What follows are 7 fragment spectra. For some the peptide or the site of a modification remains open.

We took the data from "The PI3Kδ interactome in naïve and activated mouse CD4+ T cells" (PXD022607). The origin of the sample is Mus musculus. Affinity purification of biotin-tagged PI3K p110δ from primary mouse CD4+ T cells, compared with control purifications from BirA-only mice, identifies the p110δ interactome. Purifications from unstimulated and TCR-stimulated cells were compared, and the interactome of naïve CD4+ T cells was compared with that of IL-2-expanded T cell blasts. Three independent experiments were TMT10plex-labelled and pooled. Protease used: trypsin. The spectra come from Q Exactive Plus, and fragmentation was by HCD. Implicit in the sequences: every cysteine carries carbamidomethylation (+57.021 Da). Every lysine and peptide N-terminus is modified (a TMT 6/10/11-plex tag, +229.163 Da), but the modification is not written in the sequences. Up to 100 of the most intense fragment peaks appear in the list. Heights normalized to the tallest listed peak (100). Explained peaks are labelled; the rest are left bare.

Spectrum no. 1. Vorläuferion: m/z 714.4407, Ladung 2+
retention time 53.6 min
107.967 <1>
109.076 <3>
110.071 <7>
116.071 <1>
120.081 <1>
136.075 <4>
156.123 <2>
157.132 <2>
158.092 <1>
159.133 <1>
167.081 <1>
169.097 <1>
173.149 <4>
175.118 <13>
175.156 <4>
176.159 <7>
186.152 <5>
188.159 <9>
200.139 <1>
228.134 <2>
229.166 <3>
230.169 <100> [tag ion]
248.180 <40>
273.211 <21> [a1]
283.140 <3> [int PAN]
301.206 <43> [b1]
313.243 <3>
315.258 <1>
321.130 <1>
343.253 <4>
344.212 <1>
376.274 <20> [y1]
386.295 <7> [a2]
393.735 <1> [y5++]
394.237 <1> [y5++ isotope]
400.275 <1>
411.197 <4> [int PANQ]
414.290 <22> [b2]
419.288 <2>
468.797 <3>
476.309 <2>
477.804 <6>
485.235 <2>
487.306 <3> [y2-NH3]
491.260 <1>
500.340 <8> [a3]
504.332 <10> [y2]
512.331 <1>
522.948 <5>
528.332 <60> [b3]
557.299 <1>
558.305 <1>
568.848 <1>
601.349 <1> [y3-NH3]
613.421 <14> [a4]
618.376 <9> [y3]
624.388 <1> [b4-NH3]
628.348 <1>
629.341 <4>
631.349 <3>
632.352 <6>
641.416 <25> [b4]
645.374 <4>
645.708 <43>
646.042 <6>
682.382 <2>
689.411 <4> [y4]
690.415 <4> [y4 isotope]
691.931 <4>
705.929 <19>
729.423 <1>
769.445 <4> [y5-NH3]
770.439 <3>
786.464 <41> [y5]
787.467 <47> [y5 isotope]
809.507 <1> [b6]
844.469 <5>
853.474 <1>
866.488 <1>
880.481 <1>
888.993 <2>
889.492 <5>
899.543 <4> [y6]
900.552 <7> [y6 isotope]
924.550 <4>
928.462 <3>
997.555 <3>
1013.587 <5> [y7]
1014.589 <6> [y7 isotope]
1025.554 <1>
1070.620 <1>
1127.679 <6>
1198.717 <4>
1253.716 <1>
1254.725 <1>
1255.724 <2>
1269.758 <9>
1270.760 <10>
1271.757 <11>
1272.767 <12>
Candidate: ALNLPANQK picked at isotope +1 (very strong)
Bond coverage: 8 of 8

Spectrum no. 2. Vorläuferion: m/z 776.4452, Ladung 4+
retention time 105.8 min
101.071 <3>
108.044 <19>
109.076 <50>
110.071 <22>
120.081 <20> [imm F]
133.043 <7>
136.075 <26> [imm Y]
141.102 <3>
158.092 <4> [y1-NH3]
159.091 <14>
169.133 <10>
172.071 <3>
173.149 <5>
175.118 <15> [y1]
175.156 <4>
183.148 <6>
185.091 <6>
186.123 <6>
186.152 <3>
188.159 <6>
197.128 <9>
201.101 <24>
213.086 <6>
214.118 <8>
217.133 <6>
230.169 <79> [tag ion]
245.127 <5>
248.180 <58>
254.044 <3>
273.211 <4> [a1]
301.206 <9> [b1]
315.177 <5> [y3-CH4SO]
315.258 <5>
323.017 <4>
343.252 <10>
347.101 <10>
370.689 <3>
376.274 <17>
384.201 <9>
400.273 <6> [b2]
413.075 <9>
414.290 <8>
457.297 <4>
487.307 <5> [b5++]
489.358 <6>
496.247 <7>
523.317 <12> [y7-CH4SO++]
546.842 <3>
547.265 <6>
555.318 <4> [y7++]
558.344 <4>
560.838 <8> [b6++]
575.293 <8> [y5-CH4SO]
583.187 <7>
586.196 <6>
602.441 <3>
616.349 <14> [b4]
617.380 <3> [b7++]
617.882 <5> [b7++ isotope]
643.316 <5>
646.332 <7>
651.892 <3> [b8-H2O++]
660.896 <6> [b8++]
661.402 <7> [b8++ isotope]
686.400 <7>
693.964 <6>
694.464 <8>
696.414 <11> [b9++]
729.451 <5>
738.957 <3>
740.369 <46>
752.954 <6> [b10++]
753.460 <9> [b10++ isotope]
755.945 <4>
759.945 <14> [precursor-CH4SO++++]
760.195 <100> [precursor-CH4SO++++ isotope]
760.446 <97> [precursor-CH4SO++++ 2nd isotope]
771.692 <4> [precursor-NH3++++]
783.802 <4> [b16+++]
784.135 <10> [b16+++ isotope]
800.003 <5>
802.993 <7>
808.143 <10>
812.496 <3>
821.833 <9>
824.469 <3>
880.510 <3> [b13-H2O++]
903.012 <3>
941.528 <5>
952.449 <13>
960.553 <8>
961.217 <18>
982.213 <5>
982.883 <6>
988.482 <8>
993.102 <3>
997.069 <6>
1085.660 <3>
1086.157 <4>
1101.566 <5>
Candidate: AVTDKFLSAIVSSVDKIPYGM(ox)R picked at isotope +2 (strong)
Bond coverage: 12 of 21

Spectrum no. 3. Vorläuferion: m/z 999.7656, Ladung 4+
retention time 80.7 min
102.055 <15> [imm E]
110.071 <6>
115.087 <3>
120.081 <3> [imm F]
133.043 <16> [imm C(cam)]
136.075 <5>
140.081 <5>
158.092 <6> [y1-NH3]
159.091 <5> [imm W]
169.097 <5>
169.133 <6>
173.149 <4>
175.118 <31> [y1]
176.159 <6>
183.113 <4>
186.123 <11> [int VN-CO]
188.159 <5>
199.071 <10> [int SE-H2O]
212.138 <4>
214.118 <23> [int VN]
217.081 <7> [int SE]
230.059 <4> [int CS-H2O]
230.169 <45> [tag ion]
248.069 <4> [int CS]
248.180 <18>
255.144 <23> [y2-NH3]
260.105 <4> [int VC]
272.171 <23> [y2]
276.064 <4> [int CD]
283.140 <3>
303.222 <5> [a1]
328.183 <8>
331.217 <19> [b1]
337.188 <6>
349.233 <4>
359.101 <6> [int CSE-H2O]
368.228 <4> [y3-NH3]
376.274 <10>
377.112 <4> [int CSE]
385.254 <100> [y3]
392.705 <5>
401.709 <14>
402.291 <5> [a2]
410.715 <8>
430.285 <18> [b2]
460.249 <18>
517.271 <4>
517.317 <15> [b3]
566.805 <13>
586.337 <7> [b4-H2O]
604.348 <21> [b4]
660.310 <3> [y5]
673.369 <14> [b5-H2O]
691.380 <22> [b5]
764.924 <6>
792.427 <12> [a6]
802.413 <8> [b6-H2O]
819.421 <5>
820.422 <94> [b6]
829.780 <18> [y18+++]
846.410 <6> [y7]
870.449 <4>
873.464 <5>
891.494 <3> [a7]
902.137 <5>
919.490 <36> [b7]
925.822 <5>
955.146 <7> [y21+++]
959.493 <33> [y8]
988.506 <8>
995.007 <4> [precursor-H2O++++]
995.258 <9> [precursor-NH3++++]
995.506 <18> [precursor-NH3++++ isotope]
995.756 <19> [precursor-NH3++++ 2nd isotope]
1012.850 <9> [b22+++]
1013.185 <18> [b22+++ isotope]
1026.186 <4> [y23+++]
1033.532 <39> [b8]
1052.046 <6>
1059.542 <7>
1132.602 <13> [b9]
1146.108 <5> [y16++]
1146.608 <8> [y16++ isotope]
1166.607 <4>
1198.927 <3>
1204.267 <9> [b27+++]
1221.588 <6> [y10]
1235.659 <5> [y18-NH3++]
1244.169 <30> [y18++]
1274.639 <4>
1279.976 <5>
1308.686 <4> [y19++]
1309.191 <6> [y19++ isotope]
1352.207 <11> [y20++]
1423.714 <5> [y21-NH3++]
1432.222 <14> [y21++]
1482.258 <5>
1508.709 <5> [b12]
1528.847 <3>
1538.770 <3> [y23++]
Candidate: TVSSSEVNVCSEPVWKQRLEFDISVCDLPR picked at isotope +1 (very strong)
Bond coverage: 20 of 29

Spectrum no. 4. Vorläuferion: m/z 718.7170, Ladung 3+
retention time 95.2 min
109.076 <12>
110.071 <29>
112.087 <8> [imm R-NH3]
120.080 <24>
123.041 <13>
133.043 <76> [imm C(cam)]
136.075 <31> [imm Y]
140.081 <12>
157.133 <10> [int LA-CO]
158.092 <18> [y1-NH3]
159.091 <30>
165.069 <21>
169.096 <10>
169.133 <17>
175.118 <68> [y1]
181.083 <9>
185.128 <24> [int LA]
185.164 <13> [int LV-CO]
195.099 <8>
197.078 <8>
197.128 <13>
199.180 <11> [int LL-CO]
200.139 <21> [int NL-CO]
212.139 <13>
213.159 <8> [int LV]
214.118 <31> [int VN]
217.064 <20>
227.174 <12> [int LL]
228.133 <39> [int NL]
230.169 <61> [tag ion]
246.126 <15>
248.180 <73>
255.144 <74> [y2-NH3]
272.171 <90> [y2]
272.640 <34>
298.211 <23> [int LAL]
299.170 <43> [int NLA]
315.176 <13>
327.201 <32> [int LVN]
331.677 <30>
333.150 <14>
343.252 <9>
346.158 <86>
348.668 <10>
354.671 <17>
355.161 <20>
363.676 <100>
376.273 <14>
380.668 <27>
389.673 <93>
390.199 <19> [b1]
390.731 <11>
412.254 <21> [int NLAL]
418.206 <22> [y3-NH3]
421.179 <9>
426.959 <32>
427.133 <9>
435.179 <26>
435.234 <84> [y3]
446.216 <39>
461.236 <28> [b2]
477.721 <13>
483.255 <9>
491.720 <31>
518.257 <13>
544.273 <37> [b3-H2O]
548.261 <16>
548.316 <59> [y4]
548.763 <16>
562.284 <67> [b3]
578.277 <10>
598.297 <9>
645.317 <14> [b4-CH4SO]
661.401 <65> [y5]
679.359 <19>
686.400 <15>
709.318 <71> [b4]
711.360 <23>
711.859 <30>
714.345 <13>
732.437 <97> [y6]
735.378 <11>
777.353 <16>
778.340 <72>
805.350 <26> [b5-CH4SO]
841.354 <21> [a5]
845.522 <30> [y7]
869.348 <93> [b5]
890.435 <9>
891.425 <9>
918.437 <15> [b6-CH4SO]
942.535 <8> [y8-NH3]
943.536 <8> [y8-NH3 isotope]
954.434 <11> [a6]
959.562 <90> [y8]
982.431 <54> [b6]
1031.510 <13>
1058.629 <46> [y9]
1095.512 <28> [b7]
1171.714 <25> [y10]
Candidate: CATM(ox)CLLVNLALLYPR picked at isotope +1 (very strong)
Bond coverage: 15 of 15

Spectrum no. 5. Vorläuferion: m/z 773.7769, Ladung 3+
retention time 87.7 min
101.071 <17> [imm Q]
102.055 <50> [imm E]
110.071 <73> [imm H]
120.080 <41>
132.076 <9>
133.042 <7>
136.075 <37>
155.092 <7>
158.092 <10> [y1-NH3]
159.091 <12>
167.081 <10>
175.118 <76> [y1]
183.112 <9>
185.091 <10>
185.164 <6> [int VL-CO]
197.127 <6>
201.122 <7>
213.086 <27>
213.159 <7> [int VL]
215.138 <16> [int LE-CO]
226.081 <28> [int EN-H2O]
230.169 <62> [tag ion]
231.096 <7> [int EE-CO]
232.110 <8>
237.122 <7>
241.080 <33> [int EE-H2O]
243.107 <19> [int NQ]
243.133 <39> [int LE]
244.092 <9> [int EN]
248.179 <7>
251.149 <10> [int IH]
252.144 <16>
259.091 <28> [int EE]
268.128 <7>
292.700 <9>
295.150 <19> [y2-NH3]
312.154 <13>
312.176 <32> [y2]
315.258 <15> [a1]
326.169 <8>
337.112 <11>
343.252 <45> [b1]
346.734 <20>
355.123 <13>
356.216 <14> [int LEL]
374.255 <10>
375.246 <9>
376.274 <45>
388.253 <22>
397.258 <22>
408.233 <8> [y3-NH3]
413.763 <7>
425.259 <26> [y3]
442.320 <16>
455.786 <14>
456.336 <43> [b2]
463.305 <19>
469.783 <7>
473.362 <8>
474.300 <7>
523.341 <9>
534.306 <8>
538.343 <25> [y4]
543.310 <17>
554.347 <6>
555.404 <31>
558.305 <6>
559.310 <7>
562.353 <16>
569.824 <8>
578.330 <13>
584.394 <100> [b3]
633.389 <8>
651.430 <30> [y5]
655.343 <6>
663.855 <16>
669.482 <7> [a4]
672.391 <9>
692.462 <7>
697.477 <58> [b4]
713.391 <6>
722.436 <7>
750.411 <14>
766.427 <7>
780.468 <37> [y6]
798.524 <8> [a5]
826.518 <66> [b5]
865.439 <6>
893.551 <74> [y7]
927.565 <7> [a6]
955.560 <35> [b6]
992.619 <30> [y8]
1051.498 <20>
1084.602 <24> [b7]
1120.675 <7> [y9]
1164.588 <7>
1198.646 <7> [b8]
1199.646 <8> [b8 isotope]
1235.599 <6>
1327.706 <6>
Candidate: LLQLEEENQVLELLIHR picked at isotope +1 (very strong)
Bond coverage: 16 of 16

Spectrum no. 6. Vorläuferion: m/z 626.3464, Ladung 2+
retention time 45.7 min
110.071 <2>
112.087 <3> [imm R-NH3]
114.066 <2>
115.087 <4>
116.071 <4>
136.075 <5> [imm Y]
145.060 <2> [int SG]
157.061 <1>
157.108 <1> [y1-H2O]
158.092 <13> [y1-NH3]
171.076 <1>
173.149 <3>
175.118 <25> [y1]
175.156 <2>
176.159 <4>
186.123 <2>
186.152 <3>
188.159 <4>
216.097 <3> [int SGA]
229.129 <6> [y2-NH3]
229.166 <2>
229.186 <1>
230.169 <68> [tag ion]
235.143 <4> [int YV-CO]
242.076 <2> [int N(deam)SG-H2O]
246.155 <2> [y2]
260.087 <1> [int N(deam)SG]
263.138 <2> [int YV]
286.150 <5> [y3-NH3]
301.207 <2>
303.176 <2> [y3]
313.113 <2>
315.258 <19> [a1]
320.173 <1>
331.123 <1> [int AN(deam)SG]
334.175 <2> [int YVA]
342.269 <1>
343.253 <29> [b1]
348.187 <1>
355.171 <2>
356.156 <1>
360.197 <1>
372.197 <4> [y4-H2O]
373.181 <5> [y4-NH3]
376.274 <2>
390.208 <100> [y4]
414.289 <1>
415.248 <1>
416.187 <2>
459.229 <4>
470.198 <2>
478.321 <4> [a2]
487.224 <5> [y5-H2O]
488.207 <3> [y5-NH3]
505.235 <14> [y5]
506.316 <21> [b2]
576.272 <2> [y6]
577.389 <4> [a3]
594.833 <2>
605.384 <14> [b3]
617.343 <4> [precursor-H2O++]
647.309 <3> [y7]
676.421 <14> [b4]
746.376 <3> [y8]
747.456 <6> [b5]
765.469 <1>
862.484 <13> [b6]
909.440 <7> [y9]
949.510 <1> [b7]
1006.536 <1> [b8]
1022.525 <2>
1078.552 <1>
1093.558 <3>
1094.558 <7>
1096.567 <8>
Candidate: IYVAAN(deam)SGAR (very strong)
Precursor error: -3.1 ppm | Bond coverage: 9 of 9

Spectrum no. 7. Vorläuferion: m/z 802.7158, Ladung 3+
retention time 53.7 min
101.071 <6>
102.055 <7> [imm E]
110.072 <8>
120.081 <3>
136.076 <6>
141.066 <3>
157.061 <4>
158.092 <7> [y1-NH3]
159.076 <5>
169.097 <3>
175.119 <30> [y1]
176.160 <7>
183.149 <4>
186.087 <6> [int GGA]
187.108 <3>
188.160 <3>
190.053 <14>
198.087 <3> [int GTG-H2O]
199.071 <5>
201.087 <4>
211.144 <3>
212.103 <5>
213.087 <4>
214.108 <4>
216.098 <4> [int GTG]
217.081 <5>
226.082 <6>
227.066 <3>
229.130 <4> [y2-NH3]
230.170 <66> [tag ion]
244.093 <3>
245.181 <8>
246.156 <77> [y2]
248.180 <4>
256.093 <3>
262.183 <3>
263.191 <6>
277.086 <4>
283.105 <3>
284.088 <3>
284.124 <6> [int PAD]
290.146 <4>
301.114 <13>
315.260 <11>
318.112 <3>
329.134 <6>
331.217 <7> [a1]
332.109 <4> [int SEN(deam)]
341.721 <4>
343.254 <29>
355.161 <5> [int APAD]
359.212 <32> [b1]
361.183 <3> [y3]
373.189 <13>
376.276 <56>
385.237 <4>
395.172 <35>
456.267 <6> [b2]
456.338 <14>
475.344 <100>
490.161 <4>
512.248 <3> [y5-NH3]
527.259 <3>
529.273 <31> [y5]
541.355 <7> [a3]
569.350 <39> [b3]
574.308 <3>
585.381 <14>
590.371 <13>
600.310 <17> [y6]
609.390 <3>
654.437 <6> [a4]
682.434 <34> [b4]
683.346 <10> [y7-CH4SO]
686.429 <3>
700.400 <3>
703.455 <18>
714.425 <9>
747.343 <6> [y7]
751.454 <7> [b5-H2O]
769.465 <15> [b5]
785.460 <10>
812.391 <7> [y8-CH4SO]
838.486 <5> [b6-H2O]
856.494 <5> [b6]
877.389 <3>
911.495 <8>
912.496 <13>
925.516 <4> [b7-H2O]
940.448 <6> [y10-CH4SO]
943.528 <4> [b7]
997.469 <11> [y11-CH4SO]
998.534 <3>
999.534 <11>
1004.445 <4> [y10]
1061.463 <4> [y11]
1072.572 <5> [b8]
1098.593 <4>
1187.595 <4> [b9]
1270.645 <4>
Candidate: EPLLSSSEN(deam)GTGGAEM(ox)APADAR (moderate); or EPLLSSSENGTGGAEM(ox)APADAR picked at isotope +1 (very weak)
Either deamidation, or the instrument picked a heavier isotope.